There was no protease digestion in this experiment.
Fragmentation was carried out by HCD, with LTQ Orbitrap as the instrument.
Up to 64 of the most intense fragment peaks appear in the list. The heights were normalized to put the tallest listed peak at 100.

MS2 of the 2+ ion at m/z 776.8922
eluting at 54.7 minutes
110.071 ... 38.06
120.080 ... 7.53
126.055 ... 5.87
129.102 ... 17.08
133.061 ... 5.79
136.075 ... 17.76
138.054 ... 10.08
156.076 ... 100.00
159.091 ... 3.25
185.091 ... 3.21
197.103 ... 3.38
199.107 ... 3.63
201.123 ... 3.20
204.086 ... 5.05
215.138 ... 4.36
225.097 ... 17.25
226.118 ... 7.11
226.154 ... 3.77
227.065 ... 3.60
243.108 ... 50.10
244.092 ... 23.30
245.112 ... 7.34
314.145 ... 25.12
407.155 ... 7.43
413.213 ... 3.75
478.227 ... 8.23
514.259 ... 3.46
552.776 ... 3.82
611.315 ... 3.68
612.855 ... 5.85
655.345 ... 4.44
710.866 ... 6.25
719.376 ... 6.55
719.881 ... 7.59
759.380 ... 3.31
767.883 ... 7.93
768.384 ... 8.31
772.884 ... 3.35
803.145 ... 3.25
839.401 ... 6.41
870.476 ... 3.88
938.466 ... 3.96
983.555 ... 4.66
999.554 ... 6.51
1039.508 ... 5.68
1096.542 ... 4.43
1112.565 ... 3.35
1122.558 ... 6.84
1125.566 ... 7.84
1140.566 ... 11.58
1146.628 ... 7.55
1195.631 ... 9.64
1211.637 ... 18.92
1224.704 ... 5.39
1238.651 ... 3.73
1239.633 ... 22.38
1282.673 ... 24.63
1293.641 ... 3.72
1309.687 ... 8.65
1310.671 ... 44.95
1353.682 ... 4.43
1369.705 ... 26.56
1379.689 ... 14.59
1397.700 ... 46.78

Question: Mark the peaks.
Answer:
156.076 y1
243.108 y2
314.145 y3
413.213 y4
514.259 y5
870.476 y8
983.555 y9
1146.628 y10
1309.687 y11
655.345 y11²⁺
719.376 y12²⁺
244.092 b2
407.155 b3
839.401 b6
938.466 b7
1039.508 b8
1140.566 b9
1239.633 b10
1310.671 b11
1397.700 b12
225.097 y2-H2O
710.866 y12-NH3²⁺
227.065 b2-NH3
1122.558 b9-H2O
611.315 b10-H2O²⁺
1293.641 b11-NH3
1379.689 b12-H2O
1112.565 a9
1211.637 a10
1282.673 a11
1369.705 a12
767.883 precursor-H2O²⁺
201.123 int. VT
110.071 H immonium
136.075 Y immonium
719.881 y12²⁺ M+1
768.384 precursor-H2O²⁺ M+1

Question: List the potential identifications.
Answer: {"DQYYLRVTTVASH": "almost certain"}

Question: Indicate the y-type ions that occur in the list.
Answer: y1, y2, y3, y4, y5, y8, y9, y10, y11 and y12.